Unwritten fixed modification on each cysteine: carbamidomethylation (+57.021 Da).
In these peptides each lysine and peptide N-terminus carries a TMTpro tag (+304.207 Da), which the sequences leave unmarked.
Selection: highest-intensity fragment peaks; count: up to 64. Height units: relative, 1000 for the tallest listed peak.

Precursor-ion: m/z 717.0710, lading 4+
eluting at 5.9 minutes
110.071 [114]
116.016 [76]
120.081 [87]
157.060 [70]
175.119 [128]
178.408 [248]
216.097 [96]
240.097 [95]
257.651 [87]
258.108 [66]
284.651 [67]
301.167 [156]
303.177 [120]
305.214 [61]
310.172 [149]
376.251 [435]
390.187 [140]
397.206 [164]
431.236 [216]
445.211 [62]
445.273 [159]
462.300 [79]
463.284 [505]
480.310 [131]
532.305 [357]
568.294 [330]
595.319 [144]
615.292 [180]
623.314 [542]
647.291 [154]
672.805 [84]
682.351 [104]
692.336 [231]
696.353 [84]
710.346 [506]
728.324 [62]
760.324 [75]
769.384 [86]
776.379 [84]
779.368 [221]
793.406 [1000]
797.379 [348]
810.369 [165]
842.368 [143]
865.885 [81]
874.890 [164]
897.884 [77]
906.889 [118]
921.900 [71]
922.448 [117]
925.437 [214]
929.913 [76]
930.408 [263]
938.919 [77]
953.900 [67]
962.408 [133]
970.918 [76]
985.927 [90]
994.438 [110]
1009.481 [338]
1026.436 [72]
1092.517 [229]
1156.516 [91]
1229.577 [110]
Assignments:
- 175.12: y(1) +R
- 303.18: y(2) +Q
- 431.24: y(3) +Q
- 568.29: y(4) +H
- 284.65: y(4)++
- 696.35: y(5) +Q
- 793.41: y(6) +P
- 397.21: y(6)++
- 922.45: y(7) +E
- 1009.48: y(8) +S
- 1156.52: y(9) +M(+15.99)
- 647.29: y(10)++ +H
- 842.37: y(13)++ +FQD
- 906.89: y(14)++ +E
- 970.92: y(15)++ +Q
- 376.25: b(1) +A
- 463.28: b(2) +S
- 623.31: b(3) +C
- 710.35: b(4) +S
- 797.38: b(5) +S
- 925.44: b(6) +Q
- 776.38: y(6)-NH3
- 1092.52: y(9)-CH4SO
- 1229.58: y(10)-CH4SO
- 615.29: y(10)-CH4SO++
- 760.32: y(12)-NH3++
- 810.37: y(13)-CH4SO++
- 874.89: y(14)-CH4SO++
- 897.88: y(14)-H2O++
- 938.92: y(15)-CH4SO++
- 962.41: y(15)-NH3++
- 1026.44: y(16)-NH3++
- 445.27: b(2)-H2O
- 692.34: b(4)-H2O
- 779.37: b(5)-H2O
- 595.32: a(3)
- 682.35: a(4)
- 769.38: a(5)
- 216.10: int(SQ)
- 240.10: int(QE-H2O)
- 258.11: int(QE)
- 110.07: imm. H
- 120.08: imm. F
- 305.21: tag ion
Peptide: ASCSSQQEFQDHM(+15.99)SEPQHQQR
Est. probability: 99%
Mods: oxidation on M13
Formula: C109[13C]7H178N36[15N]2O43S2
Monoisotopic mass: 2864.2527 Da
Intensity explained: 78%
Cleavages seen: 18 of 20
Taxon: Homo sapiens

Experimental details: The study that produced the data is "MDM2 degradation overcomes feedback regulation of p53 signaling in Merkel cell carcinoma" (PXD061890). Organism(s): Homo sapiens. Proteins were digested with trypsin. The instrument in this experiment was Orbitrap Fusion Lumos; ions were fragmented by HCD.